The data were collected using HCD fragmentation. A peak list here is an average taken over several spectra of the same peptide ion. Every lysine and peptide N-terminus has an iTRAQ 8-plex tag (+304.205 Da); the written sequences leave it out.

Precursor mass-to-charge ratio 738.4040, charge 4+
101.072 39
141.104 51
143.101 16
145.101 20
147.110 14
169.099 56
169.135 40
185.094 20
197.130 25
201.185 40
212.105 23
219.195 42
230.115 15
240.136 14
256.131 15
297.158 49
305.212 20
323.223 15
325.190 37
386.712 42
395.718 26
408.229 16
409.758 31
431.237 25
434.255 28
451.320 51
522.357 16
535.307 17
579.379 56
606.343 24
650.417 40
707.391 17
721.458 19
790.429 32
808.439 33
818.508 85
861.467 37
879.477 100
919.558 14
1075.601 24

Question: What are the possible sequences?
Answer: ETATTAPVQTASPAQTTATPAAGAK (very high, 99%)

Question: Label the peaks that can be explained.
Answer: {"y1": 451.32, "y2": 522.36, "y3": 579.38, "y4": 650.42, "y5": 721.46, "y6": 818.51, "y6++": 409.76, "y7": 919.56, "b1": 434.26, "b2": 535.31, "b3": 606.34, "b4": 707.39, "b5": 808.44, "b6": 879.48, "b8": 1075.60, "b5-H2O": 790.43, "b6-H2O": 861.47, "int. AP-CO": 141.10, "int. AP": 169.10, "int. PV-CO": 169.14, "int. SP": 185.09, "int. PV": 197.13, "int. QT-H2O": 212.11, "int. QT": 230.12, "int. PAA": 240.14, "int. ASP": 256.13, "int. PAQ": 297.16, "int. PVQ": 325.19, "imm Q": 101.07, "cleaved tag": 305.21}

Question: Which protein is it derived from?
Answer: Cell division protein DamX (damX, P11557), residues 308 to 332.

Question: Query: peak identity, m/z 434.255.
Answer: Identity of m/z 434.255: b1 - the first residue (E), charge 1+.

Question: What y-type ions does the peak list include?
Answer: y1, y2, y3, y4, y5, y6 and y7.

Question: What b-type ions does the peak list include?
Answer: b1, b2, b3, b4, b5, b6 and b8.